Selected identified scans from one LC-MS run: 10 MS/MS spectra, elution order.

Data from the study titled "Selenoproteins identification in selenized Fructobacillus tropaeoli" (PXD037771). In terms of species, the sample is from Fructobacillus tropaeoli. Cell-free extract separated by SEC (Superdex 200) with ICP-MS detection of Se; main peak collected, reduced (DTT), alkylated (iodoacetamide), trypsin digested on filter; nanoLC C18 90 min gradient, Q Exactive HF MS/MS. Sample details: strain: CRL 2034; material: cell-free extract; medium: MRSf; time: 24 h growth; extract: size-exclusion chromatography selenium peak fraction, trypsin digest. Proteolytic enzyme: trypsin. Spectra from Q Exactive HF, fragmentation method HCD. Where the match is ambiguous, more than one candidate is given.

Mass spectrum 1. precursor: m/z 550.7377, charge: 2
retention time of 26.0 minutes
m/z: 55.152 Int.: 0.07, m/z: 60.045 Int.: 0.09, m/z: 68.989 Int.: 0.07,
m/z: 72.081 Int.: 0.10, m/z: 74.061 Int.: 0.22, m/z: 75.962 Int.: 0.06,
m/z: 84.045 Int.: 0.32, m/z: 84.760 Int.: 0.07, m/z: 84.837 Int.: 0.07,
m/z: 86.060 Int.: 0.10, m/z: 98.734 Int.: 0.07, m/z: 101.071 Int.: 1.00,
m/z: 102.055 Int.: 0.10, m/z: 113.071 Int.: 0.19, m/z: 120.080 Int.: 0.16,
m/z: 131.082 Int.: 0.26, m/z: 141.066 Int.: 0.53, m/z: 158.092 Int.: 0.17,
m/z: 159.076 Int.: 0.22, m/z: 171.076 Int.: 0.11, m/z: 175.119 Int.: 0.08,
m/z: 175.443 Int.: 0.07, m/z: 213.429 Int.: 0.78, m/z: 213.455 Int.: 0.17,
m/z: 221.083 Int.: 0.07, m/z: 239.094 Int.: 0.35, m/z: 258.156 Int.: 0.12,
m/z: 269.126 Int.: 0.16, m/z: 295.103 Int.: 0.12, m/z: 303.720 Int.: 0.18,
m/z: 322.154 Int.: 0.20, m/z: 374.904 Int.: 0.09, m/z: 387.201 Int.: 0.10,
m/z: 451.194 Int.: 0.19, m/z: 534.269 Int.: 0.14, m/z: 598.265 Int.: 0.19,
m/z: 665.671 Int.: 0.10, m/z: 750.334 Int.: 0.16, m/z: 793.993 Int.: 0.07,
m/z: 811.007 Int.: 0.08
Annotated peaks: 60.045 [imm(S)] | 74.061 [imm(T)] | 84.045 [imm(E-H2O)] | 101.071 [imm(Q)] | 102.055 [imm(E)] | 120.080 [imm(F)] | 131.082 [a2] | 141.066 [b2-H2O] | 158.092 [y1-NH3] | 159.076 [b2] | 175.119 [y1] | 258.156 [y2-CH4SO] | 269.126 [b3-H2O] | 322.154 [y2] | 387.201 [y3-CH4SO] | 451.194 [y3] | 534.269 [y4-CH4SO] | 598.265 [y4] | 750.334 [y6-CH4SO]
Best hit: GTQSEFEM(+15.99)R
Chance of being right: 99%
Matched intensity: 60% | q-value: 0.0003 | Protein: Proline--tRNA ligase (proS, A0ABM9MRV8) | Organism: Fructobacillus tropaeoli

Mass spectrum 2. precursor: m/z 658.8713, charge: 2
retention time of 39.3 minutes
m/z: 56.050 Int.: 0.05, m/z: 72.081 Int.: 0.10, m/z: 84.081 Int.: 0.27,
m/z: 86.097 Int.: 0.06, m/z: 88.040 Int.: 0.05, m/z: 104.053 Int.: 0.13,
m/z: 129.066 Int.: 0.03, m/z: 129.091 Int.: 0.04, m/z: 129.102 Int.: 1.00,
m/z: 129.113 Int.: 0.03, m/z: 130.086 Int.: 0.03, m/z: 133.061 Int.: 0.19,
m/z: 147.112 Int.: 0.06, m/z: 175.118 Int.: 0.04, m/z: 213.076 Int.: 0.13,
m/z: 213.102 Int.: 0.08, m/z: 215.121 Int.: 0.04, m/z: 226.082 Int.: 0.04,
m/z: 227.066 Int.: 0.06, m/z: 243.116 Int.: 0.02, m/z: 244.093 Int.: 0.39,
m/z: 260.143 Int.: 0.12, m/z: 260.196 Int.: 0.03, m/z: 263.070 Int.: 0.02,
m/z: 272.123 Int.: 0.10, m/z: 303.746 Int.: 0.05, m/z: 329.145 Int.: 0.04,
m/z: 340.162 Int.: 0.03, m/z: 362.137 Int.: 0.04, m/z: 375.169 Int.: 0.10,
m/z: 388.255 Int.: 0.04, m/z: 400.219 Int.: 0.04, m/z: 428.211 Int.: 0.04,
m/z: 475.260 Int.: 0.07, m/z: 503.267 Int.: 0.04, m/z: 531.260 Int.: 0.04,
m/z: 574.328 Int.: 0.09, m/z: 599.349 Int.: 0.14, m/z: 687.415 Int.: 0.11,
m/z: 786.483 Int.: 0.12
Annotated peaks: 72.081 [imm(V)] | 84.081 [imm(K-NH3)] | 86.097 [imm(L/I)] | 88.040 [imm(D)] | 104.053 [imm(M)] | 129.113 [imm(R)] | 175.118 [y1] | 243.116 [b2-NH3] | 260.143 [b2] | 272.123 [DGV internal] | 375.169 [b3] | 400.219 [KDGV internal] | 475.260 [y4] | 503.267 [a5] | 531.260 [b5] | 574.328 [y5] | 687.415 [y6] | 786.483 [y7]
Best hit: MKDGVVLVNVSR
Chance of being right: 99%
Matched intensity: 37% | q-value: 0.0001 | Protein: D-lactate dehydrogenase (FTRO_0060350, A0A3F3HFV6) | Organism: Fructobacillus tropaeoli

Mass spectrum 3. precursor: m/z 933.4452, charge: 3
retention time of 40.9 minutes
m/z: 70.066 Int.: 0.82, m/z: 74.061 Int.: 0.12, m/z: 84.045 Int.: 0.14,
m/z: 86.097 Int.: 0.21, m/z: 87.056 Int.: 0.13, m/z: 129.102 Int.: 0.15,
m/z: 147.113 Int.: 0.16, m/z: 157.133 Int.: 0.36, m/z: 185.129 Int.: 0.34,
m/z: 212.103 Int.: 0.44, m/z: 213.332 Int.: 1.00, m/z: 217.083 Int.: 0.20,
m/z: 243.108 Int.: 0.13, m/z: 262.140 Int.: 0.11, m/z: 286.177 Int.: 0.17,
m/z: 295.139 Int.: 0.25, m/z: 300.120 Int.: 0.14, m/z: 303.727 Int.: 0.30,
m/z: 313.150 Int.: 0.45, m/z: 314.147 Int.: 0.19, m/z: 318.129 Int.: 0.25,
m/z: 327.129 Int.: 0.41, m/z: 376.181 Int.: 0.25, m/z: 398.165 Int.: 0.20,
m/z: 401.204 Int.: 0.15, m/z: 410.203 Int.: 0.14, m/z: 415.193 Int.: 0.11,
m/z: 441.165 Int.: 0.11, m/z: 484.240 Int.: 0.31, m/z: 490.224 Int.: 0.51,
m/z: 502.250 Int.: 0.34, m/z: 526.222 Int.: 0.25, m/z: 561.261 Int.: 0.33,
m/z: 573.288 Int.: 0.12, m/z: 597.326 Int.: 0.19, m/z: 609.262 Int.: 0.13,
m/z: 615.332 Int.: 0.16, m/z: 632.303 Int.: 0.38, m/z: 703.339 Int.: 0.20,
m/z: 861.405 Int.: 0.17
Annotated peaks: 70.066 [imm(P)] | 74.061 [y1^2] | 84.045 [imm(Q-NH3)] | 86.097 [imm(L/I)] | 87.056 [imm(N)] | 129.102 [y1-H2O] | 147.113 [y1] | 157.133 [a2] | 185.129 [b2] | 212.103 [NP internal] | 217.083 [TD internal] | 243.108 [AGN internal] | 262.140 [y2] | 286.177 [b3] | 295.139 [PTN-H2O internal] | 300.120 [TDT-H2O internal] | 313.150 [PTN internal] | 314.147 [AGNA internal] | 318.129 [TDT internal] | 327.129 [PND internal] | 376.181 [y3] | 398.165 [PNDA internal] | 401.204 [b4] | 410.203 [PTNP internal] | 484.240 [b5-H2O] | 490.224 [y4] | 502.250 [b5] | 526.222 [PNDAQ internal] | 561.261 [y5] | 597.326 [b6-H2O] | 615.332 [b6] | 632.303 [y6] | 703.339 [y7] | 861.405 [y9]
Best hit: ALTDTLAGNAPTNPNDAQTAGTAAANNDK
Chance of being right: 90%
Matched intensity: 83% | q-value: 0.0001

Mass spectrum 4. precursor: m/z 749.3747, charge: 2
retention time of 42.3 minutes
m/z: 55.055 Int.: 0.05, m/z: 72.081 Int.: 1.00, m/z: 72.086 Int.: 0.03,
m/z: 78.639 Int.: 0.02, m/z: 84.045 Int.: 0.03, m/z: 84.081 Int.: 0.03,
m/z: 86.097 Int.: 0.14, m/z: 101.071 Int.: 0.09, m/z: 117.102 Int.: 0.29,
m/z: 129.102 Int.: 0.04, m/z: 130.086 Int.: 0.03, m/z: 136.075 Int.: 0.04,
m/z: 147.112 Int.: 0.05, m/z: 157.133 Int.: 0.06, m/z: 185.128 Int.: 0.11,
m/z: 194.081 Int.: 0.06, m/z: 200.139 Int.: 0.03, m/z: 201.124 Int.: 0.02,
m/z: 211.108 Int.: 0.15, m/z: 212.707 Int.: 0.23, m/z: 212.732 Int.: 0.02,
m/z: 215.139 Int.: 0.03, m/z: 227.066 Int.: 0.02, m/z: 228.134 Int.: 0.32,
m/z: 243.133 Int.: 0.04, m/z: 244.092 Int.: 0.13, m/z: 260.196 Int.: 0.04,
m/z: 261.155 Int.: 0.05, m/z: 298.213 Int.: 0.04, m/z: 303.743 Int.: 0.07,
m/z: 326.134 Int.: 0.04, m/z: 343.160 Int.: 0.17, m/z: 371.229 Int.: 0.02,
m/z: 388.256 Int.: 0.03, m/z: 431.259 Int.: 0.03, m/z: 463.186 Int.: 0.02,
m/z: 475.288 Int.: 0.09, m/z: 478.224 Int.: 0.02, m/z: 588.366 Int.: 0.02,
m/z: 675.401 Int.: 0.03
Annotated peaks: 72.081 [imm(V)] | 84.045 [imm(Q-NH3)] | 84.081 [imm(K-NH3)] | 86.097 [imm(L/I)] | 101.071 [imm(Q)] | 129.102 [y1-H2O] | 130.086 [y1-NH3] | 136.075 [imm(Y)] | 147.112 [y1] | 200.139 [a2] | 201.124 [SL internal] | 211.108 [b2-NH3] | 228.134 [b2] | 244.092 [QD internal] | 260.196 [y2] | 326.134 [b3-NH3] | 343.160 [b3] | 371.229 [y3-NH3] | 388.256 [y3] | 475.288 [y4] | 588.366 [y5] | 675.401 [y6]
Best hit: VQDYTTDSLSQLK
Chance of being right: 99%
Matched intensity: 68% | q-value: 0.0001 | Protein: Arabinogalactan endo-beta-1,4-galactanase (R53137_KAKDMLNK_00482, A0ABN9YN89) | Organism: Fructobacillus tropaeoli

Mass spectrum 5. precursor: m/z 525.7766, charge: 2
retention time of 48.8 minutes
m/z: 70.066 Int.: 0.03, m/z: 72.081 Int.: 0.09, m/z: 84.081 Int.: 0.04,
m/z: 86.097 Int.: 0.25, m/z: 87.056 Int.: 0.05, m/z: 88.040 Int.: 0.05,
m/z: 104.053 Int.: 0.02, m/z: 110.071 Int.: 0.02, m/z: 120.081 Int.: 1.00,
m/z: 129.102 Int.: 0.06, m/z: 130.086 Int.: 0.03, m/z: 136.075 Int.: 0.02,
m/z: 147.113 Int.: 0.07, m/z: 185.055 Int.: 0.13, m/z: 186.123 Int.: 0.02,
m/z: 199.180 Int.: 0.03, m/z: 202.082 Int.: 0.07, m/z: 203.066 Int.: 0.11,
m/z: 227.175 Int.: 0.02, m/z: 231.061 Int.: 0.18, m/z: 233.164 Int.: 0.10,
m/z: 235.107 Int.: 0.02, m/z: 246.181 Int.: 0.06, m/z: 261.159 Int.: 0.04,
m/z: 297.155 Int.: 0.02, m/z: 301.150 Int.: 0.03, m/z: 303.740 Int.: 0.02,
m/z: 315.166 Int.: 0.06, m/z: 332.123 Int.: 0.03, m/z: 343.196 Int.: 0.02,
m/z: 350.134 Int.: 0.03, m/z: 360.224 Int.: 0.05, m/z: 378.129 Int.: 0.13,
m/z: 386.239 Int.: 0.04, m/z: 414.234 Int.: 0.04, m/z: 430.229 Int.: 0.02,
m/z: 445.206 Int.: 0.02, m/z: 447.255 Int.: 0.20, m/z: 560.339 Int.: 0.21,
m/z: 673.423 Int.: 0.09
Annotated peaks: 72.081 [imm(V)] | 84.081 [imm(K-NH3)] | 86.097 [imm(L/I)] | 87.056 [imm(N)] | 88.040 [a1] | 120.081 [imm(F)] | 129.102 [y1-H2O] | 130.086 [y1-NH3] | 147.113 [y1] | 199.180 [LI-CO internal] | 202.082 [SN internal] | 203.066 [a2] | 227.175 [LI internal] | 231.061 [b2] | 233.164 [FL-CO internal] | 246.181 [y2] | 261.159 [FL internal] | 297.155 [ISN-H2O internal] | 301.150 [SNV internal] | 315.166 [ISN internal] | 343.196 [y3-NH3] | 350.134 [a3] | 360.224 [y3] | 378.129 [b3] | 414.234 [ISNV internal] | 430.229 [y4-NH3] | 447.255 [y4] | 560.339 [y5] | 673.423 [y6]
Best hit: DDFLISNVK
Chance of being right: 99%
Matched intensity: 89% | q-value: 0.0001 | Protein: UDP-N-acetylmuramate--L-alanine ligase (murC, A0ABN9YP13) | Organism: Fructobacillus tropaeoli

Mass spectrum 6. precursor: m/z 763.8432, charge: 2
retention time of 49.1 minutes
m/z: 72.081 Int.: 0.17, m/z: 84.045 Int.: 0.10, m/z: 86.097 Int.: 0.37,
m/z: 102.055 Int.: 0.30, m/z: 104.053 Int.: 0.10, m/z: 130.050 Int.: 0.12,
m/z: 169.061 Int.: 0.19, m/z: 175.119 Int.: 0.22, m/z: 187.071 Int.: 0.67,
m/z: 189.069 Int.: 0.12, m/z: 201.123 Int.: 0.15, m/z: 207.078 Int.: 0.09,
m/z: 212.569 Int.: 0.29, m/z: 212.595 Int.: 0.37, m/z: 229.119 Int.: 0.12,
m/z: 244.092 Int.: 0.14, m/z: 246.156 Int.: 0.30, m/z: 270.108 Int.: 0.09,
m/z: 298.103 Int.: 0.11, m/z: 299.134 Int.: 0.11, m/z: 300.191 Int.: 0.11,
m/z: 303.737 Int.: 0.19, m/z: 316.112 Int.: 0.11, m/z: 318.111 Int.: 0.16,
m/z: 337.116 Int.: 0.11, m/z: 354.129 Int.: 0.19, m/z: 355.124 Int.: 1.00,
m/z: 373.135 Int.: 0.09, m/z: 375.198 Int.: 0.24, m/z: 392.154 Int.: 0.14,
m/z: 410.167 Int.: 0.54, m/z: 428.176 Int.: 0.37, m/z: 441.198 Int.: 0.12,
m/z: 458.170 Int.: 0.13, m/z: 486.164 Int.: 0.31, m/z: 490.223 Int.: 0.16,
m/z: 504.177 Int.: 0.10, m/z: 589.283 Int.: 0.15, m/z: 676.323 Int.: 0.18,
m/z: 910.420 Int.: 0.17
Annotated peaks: 72.081 [imm(V)] | 84.045 [imm(E-H2O)] | 86.097 [imm(L/I)] | 102.055 [a1] | 104.053 [imm(M)] | 169.061 [b2-H2O] | 175.119 [y1] | 187.071 [b2] | 189.069 [GM internal] | 244.092 [GEG internal] | 246.156 [y2] | 298.103 [b3-H2O] | 316.112 [b3] | 318.111 [EGM internal] | 355.124 [b4-H2O] | 373.135 [b4] | 375.198 [y3] | 486.164 [b5-H2O] | 490.223 [y4] | 504.177 [b5] | 589.283 [y5] | 676.323 [y6] | 910.420 [y8]
Best hit: EGEGMIFSSVDEAR
Chance of being right: 99%
Matched intensity: 63% | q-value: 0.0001 | Protein: DNA-directed RNA polymerase subunit beta' (rpoC, A0A3F3H2A3) | Organism: Fructobacillus tropaeoli

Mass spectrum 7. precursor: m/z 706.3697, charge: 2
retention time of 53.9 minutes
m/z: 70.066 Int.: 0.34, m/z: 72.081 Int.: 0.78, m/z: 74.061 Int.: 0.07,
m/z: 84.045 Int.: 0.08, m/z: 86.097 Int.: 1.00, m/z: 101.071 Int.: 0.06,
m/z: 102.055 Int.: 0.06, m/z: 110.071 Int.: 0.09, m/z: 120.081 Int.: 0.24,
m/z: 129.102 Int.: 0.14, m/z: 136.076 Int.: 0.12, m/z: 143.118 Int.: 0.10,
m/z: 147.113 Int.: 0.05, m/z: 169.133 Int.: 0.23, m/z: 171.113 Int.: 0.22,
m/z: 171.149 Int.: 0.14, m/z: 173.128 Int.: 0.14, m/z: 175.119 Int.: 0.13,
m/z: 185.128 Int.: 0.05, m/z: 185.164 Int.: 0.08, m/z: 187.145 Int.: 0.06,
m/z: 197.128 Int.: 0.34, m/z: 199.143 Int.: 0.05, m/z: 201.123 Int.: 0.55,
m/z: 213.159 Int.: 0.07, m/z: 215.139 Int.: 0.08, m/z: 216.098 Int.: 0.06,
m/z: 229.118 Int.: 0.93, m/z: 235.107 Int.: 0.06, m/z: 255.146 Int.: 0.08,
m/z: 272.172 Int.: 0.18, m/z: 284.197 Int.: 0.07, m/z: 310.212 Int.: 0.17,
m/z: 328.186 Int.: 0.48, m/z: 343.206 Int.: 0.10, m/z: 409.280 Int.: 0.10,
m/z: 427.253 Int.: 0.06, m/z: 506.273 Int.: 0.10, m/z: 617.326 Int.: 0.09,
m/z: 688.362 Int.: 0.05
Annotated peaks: 70.066 [imm(P)] | 72.081 [imm(V)] | 74.061 [imm(T)] | 86.097 [imm(L/I)] | 136.076 [imm(Y)] | 171.149 [VV-CO internal] | 175.119 [y1] | 185.164 [LV-CO internal] | 199.143 [VV internal] | 201.123 [a2] | 213.159 [LV internal] | 229.118 [b2] | 235.107 [YA internal] | 255.146 [y2-NH3] | 272.172 [y2] | 328.186 [b3] | 343.206 [y3] | 427.253 [b4] | 506.273 [y4]
Best hit: DLVVYDTVYAPR with an M+1 precursor
Chance of being right: 85%
Also possible: another sequence or form (prob. 15%)
Matched intensity: 68%

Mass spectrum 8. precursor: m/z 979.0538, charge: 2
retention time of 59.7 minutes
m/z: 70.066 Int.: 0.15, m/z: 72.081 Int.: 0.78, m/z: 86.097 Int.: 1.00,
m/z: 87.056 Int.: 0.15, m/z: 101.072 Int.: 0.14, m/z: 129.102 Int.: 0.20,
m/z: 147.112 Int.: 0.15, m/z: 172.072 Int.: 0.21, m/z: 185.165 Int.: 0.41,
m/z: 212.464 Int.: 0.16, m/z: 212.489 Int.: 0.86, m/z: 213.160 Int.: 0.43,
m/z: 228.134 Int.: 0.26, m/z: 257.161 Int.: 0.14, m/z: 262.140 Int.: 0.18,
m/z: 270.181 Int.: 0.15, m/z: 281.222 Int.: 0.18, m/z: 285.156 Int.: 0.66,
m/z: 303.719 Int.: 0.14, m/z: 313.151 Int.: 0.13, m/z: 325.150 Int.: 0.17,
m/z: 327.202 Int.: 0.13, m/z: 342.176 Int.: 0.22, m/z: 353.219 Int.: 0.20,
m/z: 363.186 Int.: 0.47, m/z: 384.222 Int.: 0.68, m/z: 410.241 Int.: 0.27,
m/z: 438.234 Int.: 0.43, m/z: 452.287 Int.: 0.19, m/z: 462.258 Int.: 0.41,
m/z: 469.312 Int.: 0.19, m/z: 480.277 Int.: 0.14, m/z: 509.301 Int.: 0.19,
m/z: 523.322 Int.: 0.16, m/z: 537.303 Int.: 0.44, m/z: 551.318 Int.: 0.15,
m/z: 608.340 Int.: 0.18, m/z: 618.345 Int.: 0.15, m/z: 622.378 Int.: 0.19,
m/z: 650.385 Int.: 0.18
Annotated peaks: 72.081 [imm(V)] | 86.097 [imm(L/I)] | 87.056 [imm(N)] | 129.102 [y1-H2O] | 147.112 [y1] | 172.072 [NG internal] | 185.165 [a2] | 213.160 [b2] | 228.134 [LN internal] | 262.140 [y2] | 285.156 [LNG internal] | 327.202 [b3] | 342.176 [NGLG internal] | 363.186 [y3] | 384.222 [b4] | 462.258 [y4] | 480.277 [b5-NH3] | 537.303 [b6-NH3] | 618.345 [y6] | 650.385 [b7-NH3]
Best hit: VLNGLGIAIVSTSNGVVTDK
Chance of being right: 90%
Matched intensity: 62% | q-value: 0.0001 | Protein: Small ribosomal subunit protein uS8 (rpsH, A0A3F3HFK0) | Organism: Fructobacillus tropaeoli

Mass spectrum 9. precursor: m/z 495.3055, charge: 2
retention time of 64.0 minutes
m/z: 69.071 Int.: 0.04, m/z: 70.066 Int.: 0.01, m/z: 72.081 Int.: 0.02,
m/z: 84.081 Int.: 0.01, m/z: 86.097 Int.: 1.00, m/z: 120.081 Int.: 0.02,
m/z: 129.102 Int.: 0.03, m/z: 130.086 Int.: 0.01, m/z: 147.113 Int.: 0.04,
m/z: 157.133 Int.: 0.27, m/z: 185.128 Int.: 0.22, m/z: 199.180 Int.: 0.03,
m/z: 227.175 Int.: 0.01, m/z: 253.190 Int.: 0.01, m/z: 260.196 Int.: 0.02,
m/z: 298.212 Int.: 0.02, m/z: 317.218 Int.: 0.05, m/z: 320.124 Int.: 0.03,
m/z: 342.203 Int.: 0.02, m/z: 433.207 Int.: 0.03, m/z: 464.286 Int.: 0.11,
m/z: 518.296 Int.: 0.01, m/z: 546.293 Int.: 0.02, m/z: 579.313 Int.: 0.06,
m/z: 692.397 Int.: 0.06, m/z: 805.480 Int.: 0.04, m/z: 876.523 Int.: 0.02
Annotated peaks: 84.081 [imm(K-NH3)] | 86.097 [imm(L/I)] | 120.081 [imm(F)] | 129.102 [y1-H2O] | 130.086 [y1-NH3] | 147.113 [y1] | 157.133 [a2] | 185.128 [b2] | 199.180 [LL-CO internal] | 227.175 [LL internal] | 260.196 [y2] | 298.212 [b3] | 317.218 [y3] | 320.124 [DFG internal] | 342.203 [LLD internal] | 433.207 [LDFG internal] | 464.286 [y4] | 579.313 [y5] | 692.397 [y6] | 805.480 [y7] | 876.523 [y8]
Best hit: IALLDFGLK
Chance of being right: 99%
Matched intensity: 95% | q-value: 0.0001 | Protein: Carbamoyl phosphate synthase small chain (carA, A0ABN9Z1A2) | Organism: Fructobacillus tropaeoli

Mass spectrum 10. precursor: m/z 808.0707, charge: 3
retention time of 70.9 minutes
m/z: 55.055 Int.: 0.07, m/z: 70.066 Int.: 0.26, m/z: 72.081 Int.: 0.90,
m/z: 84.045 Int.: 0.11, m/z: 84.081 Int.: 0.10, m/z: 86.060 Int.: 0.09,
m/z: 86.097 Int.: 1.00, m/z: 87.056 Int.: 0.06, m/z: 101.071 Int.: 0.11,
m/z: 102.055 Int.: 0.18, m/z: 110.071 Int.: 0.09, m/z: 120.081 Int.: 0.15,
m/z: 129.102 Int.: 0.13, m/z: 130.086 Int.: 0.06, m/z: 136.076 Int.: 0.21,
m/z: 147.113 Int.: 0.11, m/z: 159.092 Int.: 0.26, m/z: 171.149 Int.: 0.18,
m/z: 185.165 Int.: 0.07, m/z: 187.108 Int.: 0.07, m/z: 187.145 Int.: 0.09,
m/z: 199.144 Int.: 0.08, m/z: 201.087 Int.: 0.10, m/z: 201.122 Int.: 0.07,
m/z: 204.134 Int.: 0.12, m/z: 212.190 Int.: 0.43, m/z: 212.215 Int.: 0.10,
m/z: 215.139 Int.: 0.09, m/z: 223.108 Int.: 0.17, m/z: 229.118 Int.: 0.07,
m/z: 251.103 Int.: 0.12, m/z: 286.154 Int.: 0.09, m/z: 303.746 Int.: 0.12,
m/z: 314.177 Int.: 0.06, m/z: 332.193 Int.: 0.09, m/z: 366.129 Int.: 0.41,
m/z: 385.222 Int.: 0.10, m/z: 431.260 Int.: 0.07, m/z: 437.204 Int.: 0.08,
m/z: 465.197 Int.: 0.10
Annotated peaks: 70.066 [imm(P)] | 72.081 [imm(V)] | 84.045 [imm(E-H2O)] | 84.081 [imm(K-NH3)] | 86.097 [imm(L/I)] | 87.056 [imm(N)] | 101.071 [imm(Q)] | 102.055 [imm(E)] | 129.102 [y1-H2O] | 130.086 [y1-NH3] | 136.076 [imm(Y)] | 147.113 [y1] | 187.108 [y2-NH3] | 201.122 [TV internal] | 204.134 [y2] | 223.108 [a2] | 229.118 [VE internal] | 251.103 [b2] | 332.193 [y3] | 366.129 [b3] | 431.260 [y4] | 437.204 [a4] | 465.197 [b4]
Best hit: SYDVLPPLLENYEETVEVQGK
Chance of being right: 90%
Matched intensity: 68% | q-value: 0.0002 | Protein: 2,3-bisphosphoglycerate-dependent phosphoglycerate mutase (gpmA, A0A3F3HHC1) | Organism: Fructobacillus tropaeoli